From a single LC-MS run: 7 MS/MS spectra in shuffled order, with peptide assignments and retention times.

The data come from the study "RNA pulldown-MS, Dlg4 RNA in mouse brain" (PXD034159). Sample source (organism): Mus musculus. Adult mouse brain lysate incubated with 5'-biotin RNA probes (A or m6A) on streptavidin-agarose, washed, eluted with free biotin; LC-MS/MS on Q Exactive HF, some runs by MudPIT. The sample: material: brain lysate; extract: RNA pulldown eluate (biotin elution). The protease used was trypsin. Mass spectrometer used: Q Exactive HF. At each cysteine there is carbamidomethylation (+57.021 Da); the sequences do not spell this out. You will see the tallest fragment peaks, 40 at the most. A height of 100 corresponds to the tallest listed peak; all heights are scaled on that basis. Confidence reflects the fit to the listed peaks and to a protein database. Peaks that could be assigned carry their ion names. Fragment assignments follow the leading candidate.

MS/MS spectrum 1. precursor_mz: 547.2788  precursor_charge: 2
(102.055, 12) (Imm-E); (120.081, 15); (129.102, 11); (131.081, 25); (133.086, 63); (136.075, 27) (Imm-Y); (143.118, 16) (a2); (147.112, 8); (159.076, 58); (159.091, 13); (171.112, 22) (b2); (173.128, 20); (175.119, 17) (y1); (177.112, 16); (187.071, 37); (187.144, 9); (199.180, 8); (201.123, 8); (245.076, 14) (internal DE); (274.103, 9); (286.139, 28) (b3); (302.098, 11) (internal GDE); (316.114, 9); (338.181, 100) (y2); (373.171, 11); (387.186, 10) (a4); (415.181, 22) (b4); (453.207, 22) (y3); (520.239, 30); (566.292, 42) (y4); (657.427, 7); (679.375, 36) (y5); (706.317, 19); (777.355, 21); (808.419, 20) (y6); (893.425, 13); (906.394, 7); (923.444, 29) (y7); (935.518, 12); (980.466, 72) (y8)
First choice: LGDEILDYR, high
Retention time: 56.0 min

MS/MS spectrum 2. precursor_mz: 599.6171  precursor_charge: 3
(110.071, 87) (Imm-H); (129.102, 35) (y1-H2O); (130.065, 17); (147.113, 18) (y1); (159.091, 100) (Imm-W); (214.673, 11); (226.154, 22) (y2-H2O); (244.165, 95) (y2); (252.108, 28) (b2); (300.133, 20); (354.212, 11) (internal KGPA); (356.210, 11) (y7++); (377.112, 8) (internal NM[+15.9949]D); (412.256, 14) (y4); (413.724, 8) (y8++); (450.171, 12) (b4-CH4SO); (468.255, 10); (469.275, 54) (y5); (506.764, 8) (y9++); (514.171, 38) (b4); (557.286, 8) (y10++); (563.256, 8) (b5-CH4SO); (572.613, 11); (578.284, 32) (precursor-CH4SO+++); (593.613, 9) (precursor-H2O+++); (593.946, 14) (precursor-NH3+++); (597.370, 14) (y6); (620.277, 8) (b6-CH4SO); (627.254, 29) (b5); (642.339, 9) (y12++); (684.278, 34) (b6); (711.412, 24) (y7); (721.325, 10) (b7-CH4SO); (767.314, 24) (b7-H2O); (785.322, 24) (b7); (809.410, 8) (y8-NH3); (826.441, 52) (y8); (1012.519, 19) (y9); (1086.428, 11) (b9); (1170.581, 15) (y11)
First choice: HNM[+15.9949]DIGTWDNKGPAPK, high
Retention time: 33.1 min

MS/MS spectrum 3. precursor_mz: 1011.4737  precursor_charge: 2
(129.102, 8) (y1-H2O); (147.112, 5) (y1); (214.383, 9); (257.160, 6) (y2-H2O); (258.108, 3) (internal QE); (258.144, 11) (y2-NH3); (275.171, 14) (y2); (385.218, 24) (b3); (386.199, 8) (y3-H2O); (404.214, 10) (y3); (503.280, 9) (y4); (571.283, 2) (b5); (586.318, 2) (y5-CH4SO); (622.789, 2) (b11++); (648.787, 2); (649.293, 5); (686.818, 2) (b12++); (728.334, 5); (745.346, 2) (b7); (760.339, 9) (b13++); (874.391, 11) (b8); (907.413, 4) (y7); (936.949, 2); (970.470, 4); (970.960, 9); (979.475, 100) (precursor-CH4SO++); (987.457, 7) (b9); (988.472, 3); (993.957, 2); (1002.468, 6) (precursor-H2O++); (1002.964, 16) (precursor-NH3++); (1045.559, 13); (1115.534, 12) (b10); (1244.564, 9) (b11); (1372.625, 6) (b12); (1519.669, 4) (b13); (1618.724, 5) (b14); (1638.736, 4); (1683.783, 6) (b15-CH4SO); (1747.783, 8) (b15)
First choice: RLDGESSELQEQM[+15.9949]VEQK, high
Retention time: 32.5 min

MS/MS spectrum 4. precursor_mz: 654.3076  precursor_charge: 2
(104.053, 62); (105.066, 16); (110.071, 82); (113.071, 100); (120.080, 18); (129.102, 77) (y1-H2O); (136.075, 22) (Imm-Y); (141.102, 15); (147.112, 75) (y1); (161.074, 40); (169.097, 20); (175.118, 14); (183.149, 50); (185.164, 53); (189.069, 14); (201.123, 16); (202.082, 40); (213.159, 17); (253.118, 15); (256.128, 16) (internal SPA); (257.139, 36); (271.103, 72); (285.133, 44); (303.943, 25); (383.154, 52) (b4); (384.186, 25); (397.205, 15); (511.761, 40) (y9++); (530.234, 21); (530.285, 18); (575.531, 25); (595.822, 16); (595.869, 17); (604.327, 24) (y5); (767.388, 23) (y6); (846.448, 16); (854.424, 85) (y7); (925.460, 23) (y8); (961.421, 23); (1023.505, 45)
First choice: [-17.0265]-QSSPASYTNELK, high
Retention time: 47.7 min

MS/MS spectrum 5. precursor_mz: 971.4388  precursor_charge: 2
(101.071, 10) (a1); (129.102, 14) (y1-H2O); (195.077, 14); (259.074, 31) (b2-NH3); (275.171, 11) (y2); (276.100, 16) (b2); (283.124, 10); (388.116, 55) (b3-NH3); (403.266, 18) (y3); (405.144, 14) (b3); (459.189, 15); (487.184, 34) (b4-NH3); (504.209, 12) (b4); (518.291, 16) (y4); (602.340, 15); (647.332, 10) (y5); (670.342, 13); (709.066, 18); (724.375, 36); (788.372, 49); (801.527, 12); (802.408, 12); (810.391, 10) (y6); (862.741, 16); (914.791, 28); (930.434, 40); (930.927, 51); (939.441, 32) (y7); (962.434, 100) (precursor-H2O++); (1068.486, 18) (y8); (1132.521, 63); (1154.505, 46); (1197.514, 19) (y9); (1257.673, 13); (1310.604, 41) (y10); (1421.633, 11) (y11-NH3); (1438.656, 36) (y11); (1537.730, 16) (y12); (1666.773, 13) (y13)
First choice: QM[+15.9949]EVQLEEEYEDKQK, high
Retention time: 37.3 min

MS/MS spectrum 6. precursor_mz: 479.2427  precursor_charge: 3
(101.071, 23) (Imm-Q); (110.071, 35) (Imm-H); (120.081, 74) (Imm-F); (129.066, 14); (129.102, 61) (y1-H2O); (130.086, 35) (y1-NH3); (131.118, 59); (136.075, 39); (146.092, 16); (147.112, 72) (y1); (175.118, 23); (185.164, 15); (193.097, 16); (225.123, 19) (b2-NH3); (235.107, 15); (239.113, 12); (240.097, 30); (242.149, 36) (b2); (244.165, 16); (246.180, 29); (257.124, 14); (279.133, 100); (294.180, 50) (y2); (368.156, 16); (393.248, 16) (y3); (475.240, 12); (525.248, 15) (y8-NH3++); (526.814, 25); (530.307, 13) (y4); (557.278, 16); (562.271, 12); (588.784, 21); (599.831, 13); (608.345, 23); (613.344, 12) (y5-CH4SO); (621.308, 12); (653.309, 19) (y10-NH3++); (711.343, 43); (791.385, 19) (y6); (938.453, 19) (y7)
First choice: LQQQFNM[+15.9949]HVFK, high
Retention time: 40.7 min

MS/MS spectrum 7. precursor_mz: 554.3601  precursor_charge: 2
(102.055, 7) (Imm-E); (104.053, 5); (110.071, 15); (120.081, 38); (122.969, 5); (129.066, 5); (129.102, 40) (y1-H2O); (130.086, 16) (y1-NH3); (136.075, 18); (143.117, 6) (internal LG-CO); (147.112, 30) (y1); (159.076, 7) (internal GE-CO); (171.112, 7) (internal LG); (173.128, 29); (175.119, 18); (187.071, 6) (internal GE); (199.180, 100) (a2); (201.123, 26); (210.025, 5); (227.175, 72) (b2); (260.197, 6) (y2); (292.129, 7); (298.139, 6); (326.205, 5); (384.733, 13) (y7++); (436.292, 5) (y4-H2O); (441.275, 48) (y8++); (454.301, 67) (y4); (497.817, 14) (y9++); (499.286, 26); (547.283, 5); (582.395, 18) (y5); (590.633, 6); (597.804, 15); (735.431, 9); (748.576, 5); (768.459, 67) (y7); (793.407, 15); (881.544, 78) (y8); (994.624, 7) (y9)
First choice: LLLGEKPPLK, high
Retention time: 49.7 min